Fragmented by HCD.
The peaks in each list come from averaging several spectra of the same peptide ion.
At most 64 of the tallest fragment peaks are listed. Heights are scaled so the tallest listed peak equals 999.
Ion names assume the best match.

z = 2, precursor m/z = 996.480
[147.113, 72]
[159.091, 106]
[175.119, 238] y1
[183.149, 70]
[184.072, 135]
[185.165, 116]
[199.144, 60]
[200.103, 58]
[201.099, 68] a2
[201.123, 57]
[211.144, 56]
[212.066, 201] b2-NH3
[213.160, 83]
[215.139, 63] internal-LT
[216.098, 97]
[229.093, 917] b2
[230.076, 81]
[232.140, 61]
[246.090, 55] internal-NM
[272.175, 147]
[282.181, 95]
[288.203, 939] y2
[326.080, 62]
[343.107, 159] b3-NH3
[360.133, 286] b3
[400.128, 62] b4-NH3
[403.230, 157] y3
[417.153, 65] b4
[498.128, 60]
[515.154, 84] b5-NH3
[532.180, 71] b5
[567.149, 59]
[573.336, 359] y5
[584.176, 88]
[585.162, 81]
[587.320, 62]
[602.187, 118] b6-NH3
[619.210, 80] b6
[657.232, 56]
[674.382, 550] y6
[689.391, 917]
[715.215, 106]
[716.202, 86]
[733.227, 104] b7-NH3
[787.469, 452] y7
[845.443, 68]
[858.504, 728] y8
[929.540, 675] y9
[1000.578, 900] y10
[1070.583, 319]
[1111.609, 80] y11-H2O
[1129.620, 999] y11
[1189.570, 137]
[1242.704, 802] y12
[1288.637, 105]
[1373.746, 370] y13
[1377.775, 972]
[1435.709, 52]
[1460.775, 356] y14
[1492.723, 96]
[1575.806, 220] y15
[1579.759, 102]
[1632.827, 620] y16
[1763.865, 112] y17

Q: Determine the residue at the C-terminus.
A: It is arginine (R).

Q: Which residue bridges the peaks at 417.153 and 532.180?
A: Taking the difference yields 115.027, in agreement with asparagine (N) with deamidation, residue mass 115.027.

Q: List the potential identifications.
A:
1) NNMGN[+0.9840]SMLEAAALTGLDLR, near certain, 99%

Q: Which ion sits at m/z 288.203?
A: For m/z 288.203, the assignment is y2: the last 2 residues (LR), charge 1+.